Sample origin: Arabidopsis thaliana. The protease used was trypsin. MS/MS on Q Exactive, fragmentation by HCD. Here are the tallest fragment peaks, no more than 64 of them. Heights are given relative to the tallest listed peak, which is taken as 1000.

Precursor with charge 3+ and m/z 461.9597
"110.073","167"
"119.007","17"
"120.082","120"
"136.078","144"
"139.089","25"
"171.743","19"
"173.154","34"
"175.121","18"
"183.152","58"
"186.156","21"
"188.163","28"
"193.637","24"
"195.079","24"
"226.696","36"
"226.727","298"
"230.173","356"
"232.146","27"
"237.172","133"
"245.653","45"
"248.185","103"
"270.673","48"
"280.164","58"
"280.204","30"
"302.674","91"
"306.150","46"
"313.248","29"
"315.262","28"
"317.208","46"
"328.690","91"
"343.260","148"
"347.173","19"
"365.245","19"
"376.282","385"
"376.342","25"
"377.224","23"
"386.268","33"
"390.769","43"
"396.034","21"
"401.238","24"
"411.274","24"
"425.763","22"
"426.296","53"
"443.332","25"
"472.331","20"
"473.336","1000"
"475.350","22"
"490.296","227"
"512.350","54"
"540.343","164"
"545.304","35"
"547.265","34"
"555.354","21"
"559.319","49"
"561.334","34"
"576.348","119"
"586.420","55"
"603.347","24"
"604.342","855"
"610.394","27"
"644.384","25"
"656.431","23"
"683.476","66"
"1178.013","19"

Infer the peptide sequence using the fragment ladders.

In neutral form, the 3+ precursor at m/z 461.9597 has a mass of 1382.857 Da.

y series, C-terminal end first, starting from the mass of water plus a proton (19.018):
y1 376.282: +357.264 = K(+229.16)
y2 473.336: +97.054 = P
y3 586.420: +113.084 = L/I
y4 683.476: +97.056 = P
The whole peptide (MH+) lies 700.39 above the last y ion, matching a stretch that the mass alone does not identify

Reading from the N-terminal end, the b series starts at a proton (1.007):
b1 343.260: +342.253 = L/I with the terminal +229.16
b2 490.296: +147.036 = M(+15.99)
b3 604.342: +114.046 = N

From b 604.342, y 683.476 and the neutral mass: 97.05 = P

The matched peptide is [TMT6plex]-LM[Oxidation]NPPLPK[TMT6plex], calculated mass 1382.836 Da. Telling L from I takes more than these masses.

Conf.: 99%
Ions assigned:
376.282 y1
473.336 y2
237.172 y2^2
586.420 y3
683.476 y4
390.769 y5^2
343.260 b1
490.296 b2
604.342 b3
426.296 b2-CH4SO
540.343 b3-CH4SO
315.262 a1
576.348 a3
230.173 tag ion